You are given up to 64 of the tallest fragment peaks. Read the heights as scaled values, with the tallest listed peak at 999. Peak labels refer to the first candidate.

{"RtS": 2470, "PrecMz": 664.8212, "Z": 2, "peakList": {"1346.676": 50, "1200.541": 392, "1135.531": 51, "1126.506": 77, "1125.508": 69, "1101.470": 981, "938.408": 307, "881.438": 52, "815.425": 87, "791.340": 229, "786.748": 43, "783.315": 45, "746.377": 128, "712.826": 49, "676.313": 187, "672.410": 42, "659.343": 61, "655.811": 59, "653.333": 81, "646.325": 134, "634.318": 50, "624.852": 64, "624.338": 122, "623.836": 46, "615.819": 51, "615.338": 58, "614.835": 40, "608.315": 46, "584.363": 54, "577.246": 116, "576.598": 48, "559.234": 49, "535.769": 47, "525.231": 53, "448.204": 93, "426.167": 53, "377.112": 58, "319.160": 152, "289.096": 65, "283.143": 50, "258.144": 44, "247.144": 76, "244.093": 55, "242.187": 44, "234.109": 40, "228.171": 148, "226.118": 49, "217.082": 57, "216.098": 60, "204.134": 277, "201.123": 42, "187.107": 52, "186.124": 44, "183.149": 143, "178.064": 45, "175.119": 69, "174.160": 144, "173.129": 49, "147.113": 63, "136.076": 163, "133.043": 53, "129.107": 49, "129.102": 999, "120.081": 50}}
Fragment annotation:
120.081	imm F
129.102	y1-H2O
136.076	imm Y
147.113	y1
186.124	y2-H2O
187.107	y2-NH3
204.134	y2
228.171	b2
319.160	y3
426.167	YFD internal
448.204	y4
525.231	VYFD internal
559.234	y5-H2O
577.246	y5
653.333	b5
655.811	precursor-H2O++
676.313	y6
791.340	y7
881.438	b7
938.408	y8
1101.470	y9
1125.508	b9
1126.506	b9 iso1
1200.541	y10
Best match: KVYFDVEEDGK
Probability: 99%
Monoisotopic mass: 1327.6296 Da | Matched intensity: 65% | Backbone bonds with an ion: 10 of 10 | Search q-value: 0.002 | Organism: Candida albicans | Observed mass: 1327.628 Da | Specificity: one end was not made by the enzyme | Order taken from the database: none

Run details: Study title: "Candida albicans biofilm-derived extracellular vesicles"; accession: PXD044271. Source species: Candida albicans. The sample: strain: SC5314; material: biofilm-derived extracellular vesicles; medium: RPMI 1640 with HEPES; time: 48 h biofilm growth. Proteolysis was carried out with trypsin. Acquired on Q Exactive HF.